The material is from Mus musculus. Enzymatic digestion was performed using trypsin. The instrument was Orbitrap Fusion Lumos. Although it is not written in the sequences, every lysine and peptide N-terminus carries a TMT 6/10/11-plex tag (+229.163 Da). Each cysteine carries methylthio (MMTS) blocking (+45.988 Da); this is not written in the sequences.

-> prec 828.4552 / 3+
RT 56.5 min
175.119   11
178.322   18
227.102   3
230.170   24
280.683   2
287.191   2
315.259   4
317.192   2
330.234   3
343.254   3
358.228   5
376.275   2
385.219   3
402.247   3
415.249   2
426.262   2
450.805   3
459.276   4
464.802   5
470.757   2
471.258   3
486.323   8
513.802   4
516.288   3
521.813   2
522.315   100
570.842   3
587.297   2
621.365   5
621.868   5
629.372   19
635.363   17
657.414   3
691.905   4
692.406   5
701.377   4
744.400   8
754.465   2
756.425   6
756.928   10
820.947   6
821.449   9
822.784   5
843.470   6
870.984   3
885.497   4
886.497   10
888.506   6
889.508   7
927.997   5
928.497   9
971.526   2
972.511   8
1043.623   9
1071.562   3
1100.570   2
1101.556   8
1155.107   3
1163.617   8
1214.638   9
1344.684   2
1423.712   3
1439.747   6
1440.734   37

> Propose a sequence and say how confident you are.
IKNNDPELEEVN[Deamidated]LNNIR
How sure: 99%

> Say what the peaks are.
175.119 [y1]; 227.102 [int PE]; 230.170 [whole tag]; 315.259 [a1]; 343.254 [b1]; 385.219 [y3-NH3]; 402.247 [y3]; 464.802 [b4^2]; 513.802 [b5-NH3^2]; 516.288 [y4]; 522.315 [b5^2]; 570.842 [b6^2]; 629.372 [y5]; 635.363 [b7^2]; 691.905 [b8^2]; 692.406 [b8^2 iso1]; 701.377 [int KNND]; 744.400 [y6]; 756.425 [b9^2]; 756.928 [b9^2 iso1]; 820.947 [b10^2]; 821.449 [b10^2 iso1]; 822.784 [parent-NH3^3]; 843.470 [y7]; 927.997 [b12^2]; 928.497 [b12^2 iso1]; 972.511 [y8]; 1043.623 [b5]; 1101.556 [y9]; 1214.638 [y10]; 1423.712 [y12-NH3]; 1440.734 [y12]

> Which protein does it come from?
Tropomodulin-1 (Tmod1, P49813), residues 190 to 206.

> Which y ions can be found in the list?
y1, y3, y4, y5, y6, y7, y8, y9, y10 and y12.

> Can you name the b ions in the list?
b1, b4, b5, b6, b7, b8, b9, b10 and b12.